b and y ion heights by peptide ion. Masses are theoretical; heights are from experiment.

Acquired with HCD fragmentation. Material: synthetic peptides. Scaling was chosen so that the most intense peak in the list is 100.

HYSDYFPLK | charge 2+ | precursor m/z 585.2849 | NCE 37
147.113; 46 "y1"
260.197; 23 "y2"
301.130; 65 "b2"
357.250; 100 "y3"
388.162; 4 "b3"
407.164; 1 "b6²⁺"
455.690; 1 "b7²⁺"
503.188; 31 "b4"
504.318; 13 "y4"
666.252; 53 "b5"
667.381; 7 "y5"
782.408; 2 "y6"
813.320; 54 "b6"
869.440; 13 "y7"
910.373; 1 "b7"
1023.457; 1 "b8"
1032.504; 10 "y8"

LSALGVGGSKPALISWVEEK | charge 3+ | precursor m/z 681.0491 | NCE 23
147.113; 4 "y1"
201.123; 20 "b2"
272.160; 23 "b3"
276.155; 3 "y2"
385.245; 17 "b4"
389.193; 2 "y6²⁺"
405.198; 2 "y3"
442.266; 8 "b5"
445.735; 4 "y7²⁺"
504.266; 3 "y4"
519.801; 1 "b12²⁺"
541.334; 16 "b6"
576.343; 4 "b13²⁺"
586.322; 17 "y10²⁺"
598.356; 3 "b7"
632.885; 5 "b14²⁺"
650.369; 2 "y11²⁺"
655.377; 2 "b8"
690.346; 7 "y5"
693.885; 3 "y12²⁺"
722.396; 14 "y13²⁺"
742.409; 3 "b9"
750.906; 88 "y14²⁺"
777.378; 18 "y6"
800.441; 25 "y15²⁺"
828.951; 100 "y16²⁺"
870.504; 5 "b10"
885.493; 26 "y17²⁺"
890.462; 8 "y7"
921.012; 31 "y18²⁺"
964.528; 23 "y19²⁺"
1003.546; 2 "y8"
1151.678; 3 "b13"
1171.636; 6 "y10"

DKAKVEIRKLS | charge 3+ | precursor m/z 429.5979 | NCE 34
106.050; 43 "y1"
219.134; 8 "y2"
222.134; 1 "b4²⁺"
244.129; 21 "b2"
252.169; 1 "y4²⁺"
271.668; 3 "b5²⁺"
308.711; 83 "y5²⁺"
315.166; 16 "b3"
336.190; 2 "b6²⁺"
373.232; 6 "y6²⁺"
392.732; 1 "b7²⁺"
422.766; 23 "y7²⁺"
443.261; 4 "b4"
486.814; 44 "y8²⁺"
503.330; 10 "y4"
522.332; 100 "y9²⁺"
534.830; 10 "b9²⁺"
542.330; 2 "b5"
586.380; 4 "y10²⁺"
591.372; 12 "b10²⁺"
616.414; 15 "y5"
671.372; 5 "b6"
745.457; 26 "y6"
844.525; 33 "y7"
972.620; 2 "y8"